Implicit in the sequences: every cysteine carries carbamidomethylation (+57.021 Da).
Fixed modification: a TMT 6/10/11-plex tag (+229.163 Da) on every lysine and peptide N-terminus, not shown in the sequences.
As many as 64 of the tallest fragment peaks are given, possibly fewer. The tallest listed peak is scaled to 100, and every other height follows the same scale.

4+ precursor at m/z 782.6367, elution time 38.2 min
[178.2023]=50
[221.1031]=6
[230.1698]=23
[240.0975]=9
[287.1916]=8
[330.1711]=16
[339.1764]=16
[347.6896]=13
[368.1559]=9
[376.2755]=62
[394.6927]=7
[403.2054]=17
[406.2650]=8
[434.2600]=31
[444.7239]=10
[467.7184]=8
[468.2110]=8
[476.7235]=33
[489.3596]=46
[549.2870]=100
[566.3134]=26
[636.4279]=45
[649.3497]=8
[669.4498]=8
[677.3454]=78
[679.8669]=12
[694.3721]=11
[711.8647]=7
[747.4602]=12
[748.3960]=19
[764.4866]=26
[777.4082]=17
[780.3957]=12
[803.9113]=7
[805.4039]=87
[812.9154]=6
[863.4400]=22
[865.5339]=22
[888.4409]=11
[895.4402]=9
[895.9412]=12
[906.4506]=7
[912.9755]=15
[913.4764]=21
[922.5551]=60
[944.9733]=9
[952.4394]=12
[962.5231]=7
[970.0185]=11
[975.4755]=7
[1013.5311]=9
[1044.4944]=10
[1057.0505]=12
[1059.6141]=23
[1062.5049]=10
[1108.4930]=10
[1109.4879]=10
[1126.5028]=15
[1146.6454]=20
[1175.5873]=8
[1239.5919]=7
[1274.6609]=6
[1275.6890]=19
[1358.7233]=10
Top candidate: GFDQQM(+15.99)SSLVTEHM(+15.99)ESHGTQFLK (confidence 99%)
PTMs: oxidation on M6 and oxidation on M14 | Precursor mass error: +0.7 ppm | Share of listed intensity explained: 75% | Bond coverage: 20 of 22 | From protein: Thioredoxin reductase 2, mitochondrial (Txnrd2, Q9JLT4) | Protein positions: 255-277 | Precursor neutral mass: 3126.518 Da
Assignments: 376.2755 [y1]; 489.3596 [y2]; 636.4279 [y3]; 764.4866 [y4]; 865.5339 [y5]; 922.5551 [y6]; 1059.6141 [y7]; 1146.6454 [y8]; 1275.6890 [y9]; 711.8647 [y10^2]; 780.3957 [y11^2]; 895.4402 [y13^2]; 944.9733 [y14^2]; 287.1916 [b1]; 434.2600 [b2]; 549.2870 [b3]; 677.3454 [b4]; 805.4039 [b5]; 952.4394 [b6]; 1126.5028 [b8]; 1239.5919 [b9]; 747.4602 [y4-NH3]; 1358.7233 [y10-CH4SO]; 679.8669 [y10-CH4SO^2]; 748.3960 [y11-CH4SO^2]; 863.4400 [y13-CH4SO^2]; 912.9755 [y14-CH4SO^2]; 888.4409 [b6-CH4SO]; 975.4755 [b7-CH4SO]; 1062.5049 [b8-CH4SO]; 1108.4930 [b8-H2O]; 1175.5873 [b9-CH4SO]; 1274.6609 [b10-CH4SO]; 406.2650 [a2]; 649.3497 [a4]; 777.4082 [a5]; 368.1559 [internal TEH]; 230.1698 [tag ion]; 895.9412 [y13^2 iso1]; 913.4764 [y14-CH4SO^2 iso1]; 1109.4879 [b8-H2O iso1]

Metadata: Organism(s): Mus musculus. The sample: run type: fraction series; material: liver; genotype: Hlcs floxed; time: 24 h fasted; tmt mix: eGFP-injected control and iCre-injected Hlcs liver knockout; fraction: 2. For digestion, trypsin was used. Spectra were recorded on Orbitrap Fusion Lumos using HCD fragmentation.